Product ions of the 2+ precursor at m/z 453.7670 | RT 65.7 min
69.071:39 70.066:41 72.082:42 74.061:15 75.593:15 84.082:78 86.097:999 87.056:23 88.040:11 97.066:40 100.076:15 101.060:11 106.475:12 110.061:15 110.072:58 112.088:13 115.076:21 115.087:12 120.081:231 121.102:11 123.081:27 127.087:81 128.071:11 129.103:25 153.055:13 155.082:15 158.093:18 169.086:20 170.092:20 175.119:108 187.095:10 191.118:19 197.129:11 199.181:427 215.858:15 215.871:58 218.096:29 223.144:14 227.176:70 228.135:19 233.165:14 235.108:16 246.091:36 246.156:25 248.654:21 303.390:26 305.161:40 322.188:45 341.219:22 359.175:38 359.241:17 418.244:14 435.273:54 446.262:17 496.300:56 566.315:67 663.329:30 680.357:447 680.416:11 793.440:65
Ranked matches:
1. IINMIFR [0.99]
PTMs: none
Elemental formula: C42H71N11O9S
Calculated monoisotopic mass: 905.5157 Da
Precursor error: +4.1 ppm
Bonds covered: 6 of 6
Ion assignments: 86.097 = imm L/I | 680.357 = y5 | 199.181 = a2 | 120.081 = imm F | 175.119 = y1 | 227.176 = b2 | 566.315 = y4 | 793.440 = y6 | 435.273 = y3 | 322.188 = y2 | 305.161 = y2-NH3 | 359.175 = internal-INM | 246.091 = internal-NM | 663.329 = y5-NH3 | 218.096 = internal-NM-CO | 87.056 = imm N | 341.219 = b3 | 228.135 = internal-IN | 158.093 = y1-NH3 | 418.244 = y3-NH3 | 112.088 = imm R-NH3

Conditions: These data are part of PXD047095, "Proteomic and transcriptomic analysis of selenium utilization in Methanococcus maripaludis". The sample was obtained from Methanococcus maripaludis. Digest: trypsin. Fragment spectra were generated by HCD and measured on Q Exactive.